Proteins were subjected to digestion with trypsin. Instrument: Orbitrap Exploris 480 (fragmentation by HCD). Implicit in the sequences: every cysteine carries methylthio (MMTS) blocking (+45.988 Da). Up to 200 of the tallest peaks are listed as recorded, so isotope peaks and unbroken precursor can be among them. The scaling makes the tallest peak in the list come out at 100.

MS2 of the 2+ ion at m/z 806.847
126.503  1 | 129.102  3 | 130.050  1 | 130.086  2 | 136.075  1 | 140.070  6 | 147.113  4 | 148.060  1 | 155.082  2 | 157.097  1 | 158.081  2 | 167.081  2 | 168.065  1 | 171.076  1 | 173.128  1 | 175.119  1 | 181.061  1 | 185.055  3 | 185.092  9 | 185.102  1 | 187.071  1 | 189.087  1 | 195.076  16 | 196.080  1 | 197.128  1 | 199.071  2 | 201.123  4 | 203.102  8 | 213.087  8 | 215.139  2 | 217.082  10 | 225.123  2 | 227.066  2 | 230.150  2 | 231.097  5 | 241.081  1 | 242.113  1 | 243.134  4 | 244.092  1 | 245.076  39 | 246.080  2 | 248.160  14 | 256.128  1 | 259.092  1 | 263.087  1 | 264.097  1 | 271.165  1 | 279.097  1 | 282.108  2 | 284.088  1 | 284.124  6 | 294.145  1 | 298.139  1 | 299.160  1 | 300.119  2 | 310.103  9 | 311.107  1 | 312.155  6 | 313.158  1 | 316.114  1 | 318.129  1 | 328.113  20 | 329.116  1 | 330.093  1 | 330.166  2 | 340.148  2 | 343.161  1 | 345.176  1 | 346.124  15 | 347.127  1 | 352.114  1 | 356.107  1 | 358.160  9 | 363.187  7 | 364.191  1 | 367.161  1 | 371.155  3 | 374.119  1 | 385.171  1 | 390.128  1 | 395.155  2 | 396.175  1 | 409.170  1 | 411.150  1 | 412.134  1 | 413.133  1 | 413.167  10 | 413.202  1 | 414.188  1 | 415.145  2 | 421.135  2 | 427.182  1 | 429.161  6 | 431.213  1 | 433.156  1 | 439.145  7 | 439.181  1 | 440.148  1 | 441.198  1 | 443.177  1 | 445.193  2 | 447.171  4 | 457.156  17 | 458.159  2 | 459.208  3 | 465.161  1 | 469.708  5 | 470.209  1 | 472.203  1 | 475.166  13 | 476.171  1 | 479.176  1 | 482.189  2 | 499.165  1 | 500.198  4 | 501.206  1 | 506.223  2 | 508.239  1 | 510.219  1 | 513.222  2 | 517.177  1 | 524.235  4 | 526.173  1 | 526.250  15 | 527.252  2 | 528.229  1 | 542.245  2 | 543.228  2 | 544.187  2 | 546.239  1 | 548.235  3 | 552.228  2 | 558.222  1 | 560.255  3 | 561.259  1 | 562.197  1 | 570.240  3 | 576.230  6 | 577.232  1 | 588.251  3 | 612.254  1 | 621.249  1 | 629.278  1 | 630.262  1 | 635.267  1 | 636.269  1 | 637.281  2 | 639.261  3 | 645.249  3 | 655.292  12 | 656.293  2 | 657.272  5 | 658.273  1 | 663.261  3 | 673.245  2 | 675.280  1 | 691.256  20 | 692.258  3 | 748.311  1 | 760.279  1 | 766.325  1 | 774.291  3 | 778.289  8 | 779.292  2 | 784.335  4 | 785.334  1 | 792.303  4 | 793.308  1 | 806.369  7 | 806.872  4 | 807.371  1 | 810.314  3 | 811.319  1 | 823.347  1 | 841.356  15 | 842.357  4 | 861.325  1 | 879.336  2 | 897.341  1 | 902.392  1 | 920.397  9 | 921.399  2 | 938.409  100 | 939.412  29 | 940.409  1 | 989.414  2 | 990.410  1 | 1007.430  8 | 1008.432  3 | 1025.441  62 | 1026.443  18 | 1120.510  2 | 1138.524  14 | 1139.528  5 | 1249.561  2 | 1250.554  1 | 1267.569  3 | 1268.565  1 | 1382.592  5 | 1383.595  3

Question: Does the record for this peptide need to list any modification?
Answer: No, none.

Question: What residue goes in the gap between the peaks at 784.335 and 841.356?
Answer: Observed difference: 57.021. Matching residue: glycine (G). Residue mass: 57.021.

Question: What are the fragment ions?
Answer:
y1-18	129.102
y1-17	130.086
imm Y	136.075
y1	147.113
internal PG	155.082
internal SP-28	157.097
internal SP-18	167.081
internal LS-28	173.128
internal SP	185.092
internal GE	187.071
internal TD-28	189.087
internal TD-18	199.071
internal LS	201.123
a2	203.102
b2-18	213.087
internal EL-28	215.139
internal TD	217.082
internal EL-18	225.123
internal DE-18	227.066
y2-18	230.150
b2	231.097
internal EE-18	241.081
internal SPG	242.113
internal EL	243.134
internal DE	245.076
internal DE isotope	246.080
y2	248.160
internal EE	259.092
internal YD	279.097
internal PGE	284.124
internal ELS-18	312.155
internal ELS-18 isotope	313.158
internal GEE	316.114
a3	318.129
b3-18	328.113
b3-18 isotope	329.116
internal ELS	330.166
internal DEL-18	340.148
y3-18	345.176
b3	346.124
b3 isotope	347.127
internal DEL	358.160
y3	363.187
y3 isotope	364.191
internal SPGE	371.155
internal PGEE	413.167
internal DELS	445.193
a4	447.171
b4-18	457.156
b4-18 isotope	458.159
internal TDEL	459.208
y8^2+	469.708
y8^2+ isotope	470.209
b4	475.166
b4 isotope	476.171
internal GEEY	479.176
y4-18	508.239
y9^2+	513.222
y4	526.250
y4 isotope	527.252
a5	560.255
a5 isotope	561.259
b5-18	570.240
internal PGEEY	576.230
internal PGEEY isotope	577.232
b5	588.251
y5-18	637.281
y5	655.292
y5 isotope	656.293
b6-18	657.272
b6-18 isotope	658.273
b6	675.280
internal PGEEYD	691.256
internal PGEEYD isotope	692.258
y6-18	766.325
y6	784.335
y6 isotope	785.334
y7-18	823.347
y7	841.356
y7 isotope	842.357
y8-18	920.397
y8-18 isotope	921.399
y8	938.409
y8 isotope	939.412
y8 2nd isotope	940.409
y9-18	1007.430
y9-18 isotope	1008.432
y9	1025.441
y9 isotope	1026.443
y10-18	1120.510
y10	1138.524
y10 isotope	1139.528
y11-18	1249.561
y11-18 isotope	1250.554
y11	1267.569
y11 isotope	1268.565
y12	1382.592
y12 isotope	1383.595

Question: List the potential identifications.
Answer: ETDELSPGEEYDTK
Match confidence: 99%
Other contenders: none

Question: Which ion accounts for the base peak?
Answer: It is y8 at m/z 938.409: the last 8 residues (PGEEYDTK), charge 1+.

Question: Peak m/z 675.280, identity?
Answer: The peak at m/z 675.280 is b6: the first 6 residues (ETDELS), charge 1+.

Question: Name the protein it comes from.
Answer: Uncharacterized protein (AXG93_4831s1400, A0A176W8N4), residues 231 to 244.